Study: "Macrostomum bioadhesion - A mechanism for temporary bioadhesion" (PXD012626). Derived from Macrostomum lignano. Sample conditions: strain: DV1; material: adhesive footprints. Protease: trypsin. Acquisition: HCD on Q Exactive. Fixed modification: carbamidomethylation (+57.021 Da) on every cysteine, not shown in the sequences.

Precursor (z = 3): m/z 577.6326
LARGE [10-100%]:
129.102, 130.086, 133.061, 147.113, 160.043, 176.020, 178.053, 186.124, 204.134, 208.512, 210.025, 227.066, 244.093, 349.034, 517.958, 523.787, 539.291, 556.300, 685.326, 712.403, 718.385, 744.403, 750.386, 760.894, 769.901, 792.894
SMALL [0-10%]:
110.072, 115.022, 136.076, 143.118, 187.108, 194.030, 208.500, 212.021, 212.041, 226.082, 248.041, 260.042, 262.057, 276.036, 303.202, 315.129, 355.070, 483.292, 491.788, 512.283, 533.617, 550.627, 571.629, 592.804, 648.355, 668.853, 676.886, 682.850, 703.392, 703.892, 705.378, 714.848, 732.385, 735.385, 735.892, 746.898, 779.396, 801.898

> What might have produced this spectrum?
DQAVRDLTERPM(+15.99)VGK (confidence 98%)

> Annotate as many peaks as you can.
{"y1": 147.11, "y2": 204.13, "y3": 303.20, "y6": 703.39, "y9(2+)": 523.79, "y13(2+)": 744.40, "y14(3+)": 539.29, "b2": 244.09, "b3": 315.13, "b6": 685.33, "b10(2+)": 592.80, "b12(2+)": 714.85, "b14(2+)": 792.89, "y1-H2O": 129.10, "y1-NH3": 130.09, "y2-H2O": 186.12, "y2-NH3": 187.11, "y5-CH4SO": 483.29, "y9-CH4SO(2+)": 491.79, "y13-CH4SO(2+)": 712.40, "y13-NH3(2+)": 735.89, "b2-H2O": 226.08, "b2-NH3": 227.07, "precursor-CH4SO(3+)": 556.30, "precursor-H2O(3+)": 571.63}